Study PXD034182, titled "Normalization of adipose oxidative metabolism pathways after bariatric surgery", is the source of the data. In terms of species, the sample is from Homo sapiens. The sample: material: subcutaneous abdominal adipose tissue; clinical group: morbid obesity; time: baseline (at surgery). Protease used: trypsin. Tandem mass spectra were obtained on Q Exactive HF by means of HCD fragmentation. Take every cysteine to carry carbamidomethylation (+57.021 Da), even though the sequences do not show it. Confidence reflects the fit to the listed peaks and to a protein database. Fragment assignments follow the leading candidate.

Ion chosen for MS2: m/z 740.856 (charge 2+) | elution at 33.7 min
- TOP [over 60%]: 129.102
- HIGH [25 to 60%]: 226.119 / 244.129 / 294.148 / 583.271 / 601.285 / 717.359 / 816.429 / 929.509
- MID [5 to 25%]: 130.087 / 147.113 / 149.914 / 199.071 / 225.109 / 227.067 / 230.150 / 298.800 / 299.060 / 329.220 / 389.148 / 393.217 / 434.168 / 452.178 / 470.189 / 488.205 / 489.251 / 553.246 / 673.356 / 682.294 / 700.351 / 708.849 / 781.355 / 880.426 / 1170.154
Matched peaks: 147.11 is y1; 294.15 is y2; 393.22 is y3; 553.25 is y4; 682.29 is y5; 781.36 is y6; 880.43 is y7; 488.21 is b4; 601.29 is b5; 700.35 is b6; 129.10 is y1-H2O; 130.09 is y1-NH3; 230.15 is y2-CH4SO; 329.22 is y3-CH4SO; 489.25 is y4-CH4SO; 717.36 is y6-CH4SO; 816.43 is y7-CH4SO; 929.51 is y8-CH4SO; 227.07 is b2-H2O; 470.19 is b4-H2O; 583.27 is b5-H2O; 389.15 is internal-VEC
Proposed peptides:
* EDDKLVVECVM[+15.9949]K - high, 99%
Modified residues: oxidation on M11; Bond coverage: 8 of 11; Protein: Fatty acid-binding protein, adipocyte (FABP4, P15090); Residues: 110-121; Species: Homo sapiens; Stretches of unproven order: E1-K4